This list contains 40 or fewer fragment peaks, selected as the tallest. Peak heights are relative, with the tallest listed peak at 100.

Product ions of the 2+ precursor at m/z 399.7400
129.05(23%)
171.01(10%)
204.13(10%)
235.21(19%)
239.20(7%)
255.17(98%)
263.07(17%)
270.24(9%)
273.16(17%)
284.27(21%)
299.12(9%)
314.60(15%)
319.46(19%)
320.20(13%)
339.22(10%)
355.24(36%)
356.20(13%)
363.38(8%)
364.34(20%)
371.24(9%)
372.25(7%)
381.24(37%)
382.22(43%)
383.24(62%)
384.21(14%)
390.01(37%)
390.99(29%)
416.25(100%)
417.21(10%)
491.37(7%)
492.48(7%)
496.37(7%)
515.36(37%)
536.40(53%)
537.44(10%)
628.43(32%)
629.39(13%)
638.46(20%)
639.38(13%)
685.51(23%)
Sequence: LGLVPN(deam)GK (95%)
Elemental formula: C36H63N9O11
Monoisotopic mass: 797.4647 Da
Share of listed intensity explained: 34%
Backbone bonds with an ion: 5 of 7
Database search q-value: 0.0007
Protein: Phosphoribosylformylglycinamidine synthase (SAMN02745229_03150, A0A1M6BFQ8)
Species: Butyrivibrio fibrisolvens
Order not fixed by the main ion series: P5-N6, G7-K8
What each peak is:
204.13	y2
284.27	b3
383.24	b4
384.21	b4 iso1
416.25	y4
417.21	y4 iso1
515.36	y5
628.43	y6
629.39	y6 iso1
685.51	y7

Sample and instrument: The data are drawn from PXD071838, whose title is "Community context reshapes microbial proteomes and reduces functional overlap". Protein cleavage by trypsin. Fragmentation type: CID. Low-resolution MS/MS; allow 0.5 m/z on fragment masses.